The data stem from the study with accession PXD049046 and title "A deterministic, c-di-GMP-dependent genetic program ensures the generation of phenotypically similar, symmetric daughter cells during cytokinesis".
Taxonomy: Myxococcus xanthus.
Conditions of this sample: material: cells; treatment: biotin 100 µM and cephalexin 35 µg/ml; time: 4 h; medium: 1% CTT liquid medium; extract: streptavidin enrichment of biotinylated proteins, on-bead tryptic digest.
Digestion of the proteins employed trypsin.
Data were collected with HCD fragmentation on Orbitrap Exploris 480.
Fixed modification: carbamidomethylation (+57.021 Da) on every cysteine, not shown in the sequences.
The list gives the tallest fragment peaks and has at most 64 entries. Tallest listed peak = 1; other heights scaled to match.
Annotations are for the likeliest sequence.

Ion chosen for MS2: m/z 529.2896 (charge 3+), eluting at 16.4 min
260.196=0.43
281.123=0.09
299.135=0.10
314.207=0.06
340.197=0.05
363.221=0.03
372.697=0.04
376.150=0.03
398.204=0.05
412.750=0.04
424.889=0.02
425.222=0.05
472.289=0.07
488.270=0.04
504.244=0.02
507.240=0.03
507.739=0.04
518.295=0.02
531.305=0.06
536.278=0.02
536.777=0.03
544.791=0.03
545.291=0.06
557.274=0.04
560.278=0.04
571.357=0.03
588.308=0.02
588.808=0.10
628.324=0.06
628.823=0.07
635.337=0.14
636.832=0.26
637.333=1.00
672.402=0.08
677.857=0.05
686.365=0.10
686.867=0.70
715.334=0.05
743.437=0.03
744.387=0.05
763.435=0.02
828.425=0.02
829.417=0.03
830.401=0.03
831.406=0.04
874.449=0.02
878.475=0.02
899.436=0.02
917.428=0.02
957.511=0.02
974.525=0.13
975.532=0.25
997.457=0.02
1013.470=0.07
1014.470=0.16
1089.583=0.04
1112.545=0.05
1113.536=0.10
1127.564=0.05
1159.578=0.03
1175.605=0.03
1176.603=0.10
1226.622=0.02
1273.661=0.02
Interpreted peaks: 260.196: y2 +IK, 635.337: y5 +PYD, 763.435: y6 +K, 974.525: y8 +PN, 544.791: y9^2 +N, 1175.605: y10 +S, 588.308: y10^2, 636.832: y11^2 +P, 424.889: y11^3, 686.365: y12^2 +V, 314.207: b3 +TIV, 957.511: y8-NH3, 536.278: y9-NH3^2, 628.324: y11-NH3^2, 677.857: y12-NH3^2, 281.123: int PSN-H2O, 299.135: int PSN, 340.197: int PNK, 376.150: int PYD, 398.204: int VPSN, 504.244: int KPYD, 628.823: y11-NH3^2+i
Rank 1: TIVPSNPNKPYDIK 99%
Monoisotopic mass: 1584.8512 Da
Matched intensity: 32%
Cleavages seen: 8 of 13
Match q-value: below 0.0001
Observed mass: 1584.847 Da
Order taken from the database: T1-I2, P7-N8, P10-D12, I13-K14